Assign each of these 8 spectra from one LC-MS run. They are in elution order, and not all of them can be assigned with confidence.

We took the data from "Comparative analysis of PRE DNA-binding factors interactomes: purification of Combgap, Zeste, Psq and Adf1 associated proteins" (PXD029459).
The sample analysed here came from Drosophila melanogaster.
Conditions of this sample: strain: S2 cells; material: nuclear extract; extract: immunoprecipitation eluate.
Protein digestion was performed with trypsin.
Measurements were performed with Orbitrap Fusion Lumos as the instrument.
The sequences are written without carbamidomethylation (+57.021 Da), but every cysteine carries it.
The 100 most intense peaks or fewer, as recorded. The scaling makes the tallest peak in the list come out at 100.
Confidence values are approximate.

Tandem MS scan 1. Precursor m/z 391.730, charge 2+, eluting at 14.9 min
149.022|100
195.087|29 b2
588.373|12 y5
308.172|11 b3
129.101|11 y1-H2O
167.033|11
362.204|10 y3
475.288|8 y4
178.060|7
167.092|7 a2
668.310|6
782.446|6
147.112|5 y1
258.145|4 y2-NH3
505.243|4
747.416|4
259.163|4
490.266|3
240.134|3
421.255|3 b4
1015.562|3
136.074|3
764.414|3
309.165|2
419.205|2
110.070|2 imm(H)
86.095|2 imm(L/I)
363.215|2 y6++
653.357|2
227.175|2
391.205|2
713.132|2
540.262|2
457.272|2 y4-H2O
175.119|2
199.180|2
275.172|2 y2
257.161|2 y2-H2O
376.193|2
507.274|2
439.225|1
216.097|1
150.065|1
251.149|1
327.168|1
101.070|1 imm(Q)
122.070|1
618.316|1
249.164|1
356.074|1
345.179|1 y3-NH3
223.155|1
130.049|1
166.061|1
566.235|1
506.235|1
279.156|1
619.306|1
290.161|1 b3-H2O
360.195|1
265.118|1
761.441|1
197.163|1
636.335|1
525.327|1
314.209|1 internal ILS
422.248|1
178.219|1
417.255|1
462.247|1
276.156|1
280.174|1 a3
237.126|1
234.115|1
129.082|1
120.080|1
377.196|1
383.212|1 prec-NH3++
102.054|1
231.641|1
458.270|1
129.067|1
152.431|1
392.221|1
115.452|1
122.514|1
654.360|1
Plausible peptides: {"GHILSQK": "99%"}
Calculated monoisotopic mass: 781.4446 Da
Explained intensity: 36%
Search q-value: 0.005
Species: Drosophila melanogaster
Neutral mass: 781.445 Da

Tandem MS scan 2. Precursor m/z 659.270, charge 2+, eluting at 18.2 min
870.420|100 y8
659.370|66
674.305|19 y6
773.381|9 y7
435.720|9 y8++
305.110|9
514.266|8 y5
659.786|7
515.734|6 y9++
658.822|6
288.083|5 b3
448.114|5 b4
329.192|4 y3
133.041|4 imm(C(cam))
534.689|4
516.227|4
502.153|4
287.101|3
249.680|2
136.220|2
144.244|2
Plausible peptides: {"GDDCPVCNAGPR": "99%"}
Calculated monoisotopic mass: 1316.5238 Da
Explained intensity: 61%
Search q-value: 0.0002
Neutral mass: 1316.525 Da

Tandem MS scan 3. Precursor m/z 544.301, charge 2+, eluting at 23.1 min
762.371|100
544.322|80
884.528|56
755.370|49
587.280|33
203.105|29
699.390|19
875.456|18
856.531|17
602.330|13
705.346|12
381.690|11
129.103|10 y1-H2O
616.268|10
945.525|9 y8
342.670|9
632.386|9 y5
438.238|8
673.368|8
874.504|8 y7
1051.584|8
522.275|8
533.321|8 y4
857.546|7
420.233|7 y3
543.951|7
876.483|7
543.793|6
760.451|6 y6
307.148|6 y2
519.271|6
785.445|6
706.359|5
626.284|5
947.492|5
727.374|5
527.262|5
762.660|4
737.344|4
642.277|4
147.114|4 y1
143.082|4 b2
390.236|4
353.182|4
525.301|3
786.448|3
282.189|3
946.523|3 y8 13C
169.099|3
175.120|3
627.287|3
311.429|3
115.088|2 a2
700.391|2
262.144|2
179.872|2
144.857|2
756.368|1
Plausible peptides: {"AAANQVIICK": "90%"}
Calculated monoisotopic mass: 1086.5856 Da
Explained intensity: 11%
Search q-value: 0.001
Species: Drosophila melanogaster
Neutral mass: 1086.587 Da
Probably co-isolated: DDKDLPALGGEEKDK/3 at m/z 543.94, with y2 262.144, y3 390.236, y6 705.346, b7 755.370, y7 762.371, y8 875.456

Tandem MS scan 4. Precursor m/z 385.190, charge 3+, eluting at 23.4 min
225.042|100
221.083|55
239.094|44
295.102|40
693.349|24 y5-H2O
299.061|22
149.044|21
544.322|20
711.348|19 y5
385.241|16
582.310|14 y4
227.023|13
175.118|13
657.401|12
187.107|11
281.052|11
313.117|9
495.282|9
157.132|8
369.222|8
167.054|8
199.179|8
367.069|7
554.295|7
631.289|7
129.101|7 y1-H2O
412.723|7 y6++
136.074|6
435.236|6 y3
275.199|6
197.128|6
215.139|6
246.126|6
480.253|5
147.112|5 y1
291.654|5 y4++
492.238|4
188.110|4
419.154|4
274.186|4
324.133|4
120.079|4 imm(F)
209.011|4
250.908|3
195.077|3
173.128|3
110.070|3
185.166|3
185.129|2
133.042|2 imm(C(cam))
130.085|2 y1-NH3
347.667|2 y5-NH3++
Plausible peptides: {"EEALEFCKK": "90%"}
Calculated monoisotopic mass: 1152.5485 Da
Explained intensity: 15%
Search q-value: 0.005
Species: Drosophila melanogaster
Neutral mass: 1152.548 Da

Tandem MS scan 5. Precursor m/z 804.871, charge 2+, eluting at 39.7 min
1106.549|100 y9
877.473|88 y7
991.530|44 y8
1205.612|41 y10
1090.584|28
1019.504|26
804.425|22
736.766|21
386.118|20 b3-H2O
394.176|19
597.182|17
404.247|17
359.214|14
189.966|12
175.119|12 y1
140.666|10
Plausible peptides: {"ENCVDNPSYIEIR": "90%"}
Calculated monoisotopic mass: 1607.7250 Da
Explained intensity: 62%
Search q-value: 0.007
Species: Drosophila melanogaster
Neutral mass: 1607.727 Da

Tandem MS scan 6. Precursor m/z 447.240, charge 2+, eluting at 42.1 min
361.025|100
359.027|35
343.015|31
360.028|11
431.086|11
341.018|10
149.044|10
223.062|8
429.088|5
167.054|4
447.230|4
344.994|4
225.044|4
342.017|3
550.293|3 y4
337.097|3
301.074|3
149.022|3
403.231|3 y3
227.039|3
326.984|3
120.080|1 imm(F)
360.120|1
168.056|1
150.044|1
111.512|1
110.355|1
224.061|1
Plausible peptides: {"ETLFLDR": "90%"}
Calculated monoisotopic mass: 892.4654 Da
Explained intensity: 3%
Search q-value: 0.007
Species: Drosophila melanogaster
Neutral mass: 892.465 Da

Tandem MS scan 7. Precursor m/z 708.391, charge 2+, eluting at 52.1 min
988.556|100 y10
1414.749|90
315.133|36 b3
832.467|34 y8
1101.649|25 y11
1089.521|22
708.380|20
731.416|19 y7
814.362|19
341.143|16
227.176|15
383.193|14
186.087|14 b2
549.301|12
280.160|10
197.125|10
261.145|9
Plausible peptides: {"ANEIGVTGDVLSLK": "90%"}
Calculated monoisotopic mass: 1414.7668 Da
Explained intensity: 49%
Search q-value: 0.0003
Species: Drosophila melanogaster
Neutral mass: 1414.767 Da

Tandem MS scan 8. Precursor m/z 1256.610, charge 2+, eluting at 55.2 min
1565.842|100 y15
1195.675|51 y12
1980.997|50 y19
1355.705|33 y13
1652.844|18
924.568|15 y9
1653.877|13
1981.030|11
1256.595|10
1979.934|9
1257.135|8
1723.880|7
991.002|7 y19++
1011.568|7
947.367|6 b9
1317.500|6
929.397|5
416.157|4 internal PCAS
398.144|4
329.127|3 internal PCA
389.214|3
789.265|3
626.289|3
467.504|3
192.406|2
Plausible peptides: {"SINGCPCASPICPSSPAGQVLALR": "60%", "something else": "40%"}
Neutral mass: 2511.205 Da